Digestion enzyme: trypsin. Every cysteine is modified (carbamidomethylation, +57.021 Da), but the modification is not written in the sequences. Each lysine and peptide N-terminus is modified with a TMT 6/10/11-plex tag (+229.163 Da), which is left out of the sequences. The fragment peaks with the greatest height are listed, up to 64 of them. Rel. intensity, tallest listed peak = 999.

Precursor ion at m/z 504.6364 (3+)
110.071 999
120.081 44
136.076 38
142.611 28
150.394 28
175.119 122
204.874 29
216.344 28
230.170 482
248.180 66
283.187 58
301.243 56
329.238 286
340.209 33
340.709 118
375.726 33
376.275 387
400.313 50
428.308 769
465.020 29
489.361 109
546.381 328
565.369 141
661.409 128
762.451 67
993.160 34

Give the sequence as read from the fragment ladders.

Taking the precursor at m/z 504.6364 with its charge of 3+, we get a neutral mass of 1510.887 Da.

Here is the y series, read from the C-terminus and starting from water plus a proton (19.018):
y1 376.275: +357.257 = K(+229.16)
y2 489.361: +113.086 = L/I
y3 546.381: +57.020 = G
y4 661.409: +115.028 = D
y5 762.451: +101.042 = T
Remaining mass between the last y ion and MH+: 749.44 = residues not identified by this step

Beginning at a proton (1.007), read the b ions from the N-terminus:
b1 329.238: +328.231 = V with the terminal +229.16
b2 428.308: +99.070 = V
b3 565.369: +137.061 = H

The complement of y 762.451 lies 185.08 from b 565.369: perhaps A + N, or G + Q (order unknown)

Reading, N- to C-terminus: VVH(185.08 Da)TDGLK (unresolved stretches are given as masses). I and L are not distinguished.

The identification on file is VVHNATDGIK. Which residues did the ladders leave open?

NA accounts for the 185.08 gap (calc. 185.080).
Its calculated mass is 1510.887 Da, and the precursor gives 1510.887.

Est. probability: 99%
Annotation:
110.071 → imm. H
230.170 → whole tag
283.187 → b_3²⁺
301.243 → a_1
329.238 → b_1
340.209 → b_4²⁺
375.726 → b_5²⁺
376.275 → y_1
400.313 → a_2
428.308 → b_2
489.361 → y_2
546.381 → y_3
565.369 → b_3
661.409 → y_4
762.451 → y_5